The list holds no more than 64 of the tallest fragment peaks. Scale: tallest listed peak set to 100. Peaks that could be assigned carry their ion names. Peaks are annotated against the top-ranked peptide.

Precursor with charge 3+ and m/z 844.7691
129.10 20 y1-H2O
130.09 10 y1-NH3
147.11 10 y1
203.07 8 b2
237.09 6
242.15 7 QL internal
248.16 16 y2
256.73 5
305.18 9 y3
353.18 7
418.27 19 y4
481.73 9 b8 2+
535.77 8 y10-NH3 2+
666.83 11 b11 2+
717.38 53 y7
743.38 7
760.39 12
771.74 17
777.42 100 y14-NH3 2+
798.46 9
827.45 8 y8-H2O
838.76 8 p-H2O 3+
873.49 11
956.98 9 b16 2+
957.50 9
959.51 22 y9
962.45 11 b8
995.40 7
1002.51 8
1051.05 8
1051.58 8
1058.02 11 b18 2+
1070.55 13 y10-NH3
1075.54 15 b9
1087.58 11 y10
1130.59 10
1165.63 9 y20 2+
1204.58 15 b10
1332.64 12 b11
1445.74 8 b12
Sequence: SDPTYRELIEQLQNKPSDLGTK
Certainty: 0.99
PTMs: none; Molecular formula: C109H178N30O39; Theoretical neutral mass: 2531.2867 Da; Intensity explained: 78%; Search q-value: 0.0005; Protein: Stress-induced-phosphoprotein 1 (Stip1, Q60864); Organism: Mus musculus; Neutral mass: 2531.285 Da; Peptide ends: one end was not made by the enzyme; Order not shown by the fragments: S1-D2, P3-L8, N14-K15, S17-D18

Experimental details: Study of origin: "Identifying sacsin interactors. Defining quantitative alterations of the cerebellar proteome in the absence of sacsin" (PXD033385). Species in the dataset: Homo sapiens and Mus musculus. Peptides were generated by digestion with trypsin. The technique used to fragment the peptides was HCD.